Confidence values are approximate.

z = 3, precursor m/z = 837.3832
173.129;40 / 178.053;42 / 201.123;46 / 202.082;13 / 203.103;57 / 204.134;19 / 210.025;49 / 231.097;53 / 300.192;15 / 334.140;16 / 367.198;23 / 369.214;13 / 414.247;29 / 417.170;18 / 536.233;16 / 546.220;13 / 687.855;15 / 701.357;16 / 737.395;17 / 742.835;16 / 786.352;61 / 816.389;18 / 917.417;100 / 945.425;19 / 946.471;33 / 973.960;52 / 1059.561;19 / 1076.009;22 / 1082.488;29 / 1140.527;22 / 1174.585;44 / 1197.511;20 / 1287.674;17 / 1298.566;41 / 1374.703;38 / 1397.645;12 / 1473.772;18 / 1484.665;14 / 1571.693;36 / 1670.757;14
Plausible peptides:
1) TEEGFIYVSSVTDHEDESAPAAR, probability 0.99
PTMs: none
Elemental formula: C107H160N28O42
Calculated monoisotopic mass: 2509.1245 Da
Error: +1.3 ppm
Bond coverage: 15 of 22
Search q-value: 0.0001
Observed mass: 2509.128 Da
Order taken from the database: T1-E2, G4-F5, E17-A19, P20-R23
Fragment ions:
917.417 → y17 2+
786.352 → y15 2+
203.103 → a2
231.097 → b2
973.960 → y18 2+
201.123 → VT internal
1298.566 → y12
173.129 → VT-CO internal
1571.693 → y15
1082.488 → y10
414.247 → y4
1140.527 → y21 2+
1076.009 → y20 2+
1197.511 → y11
945.425 → y9
816.389 → y8
701.357 → y7
334.140 → EGF internal
742.835 → y14 2+
1670.757 → y16
1484.665 → y14
546.220 → b5-H2O
1397.645 → y13

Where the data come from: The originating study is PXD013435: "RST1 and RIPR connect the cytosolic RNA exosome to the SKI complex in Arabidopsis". organism=Arabidopsis thaliana. Sample conditions: strain: Col-0; material: flower buds. Protease for the digest: trypsin. The spectra were recorded on Q Exactive.